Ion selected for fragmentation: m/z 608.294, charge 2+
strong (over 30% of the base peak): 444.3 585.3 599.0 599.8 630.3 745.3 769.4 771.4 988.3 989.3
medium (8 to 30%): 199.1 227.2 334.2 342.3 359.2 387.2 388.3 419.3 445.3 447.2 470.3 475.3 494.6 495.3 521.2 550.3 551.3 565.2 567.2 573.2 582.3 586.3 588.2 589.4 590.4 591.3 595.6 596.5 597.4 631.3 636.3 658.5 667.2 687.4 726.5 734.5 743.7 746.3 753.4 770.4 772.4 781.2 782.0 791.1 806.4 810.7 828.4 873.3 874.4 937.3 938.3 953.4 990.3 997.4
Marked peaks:
- 387.2: y(3)
- 444.3: y(4)
- 630.3: y(5)
- 745.3: y(6)
- 873.3: y(7)
- 988.3: y(8)
- 551.3: y(9)++
- 227.2: b(2)
- 342.3: b(3)
- 470.3: b(4)
- 585.3: b(5)
- 771.4: b(6)
- 828.4: b(7)
- 567.2: b(5)-H2O
- 753.4: b(6)-H2O
- 199.1: a(2)
- 599.0: precursor-H2O++
- 445.3: y(4) isotope
- 586.3: b(5) isotope
- 631.3: y(5) isotope
- 746.3: y(6) isotope
- 772.4: b(6) isotope
- 874.4: y(7) isotope
- 989.3: y(8) isotope
Matches:
1) LLDQDWGPDR as its M+1 isotope, 0.90
2) FADLYMSNVR, 0.05
Modifications: none
Calculated monoisotopic mass: 1213.5728 Da
Matched intensity: 56%
Precursor neutral mass: 1214.573 Da (M+1 peak)
Order not shown by the fragments: P8-R10

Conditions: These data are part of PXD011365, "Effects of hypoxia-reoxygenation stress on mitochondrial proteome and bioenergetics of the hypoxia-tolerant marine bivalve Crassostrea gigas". Organism: Magallana gigas. Digest: trypsin. The spectra were recorded with CID fragmentation. Fragment masses are of low resolution, good to about 0.5 m/z.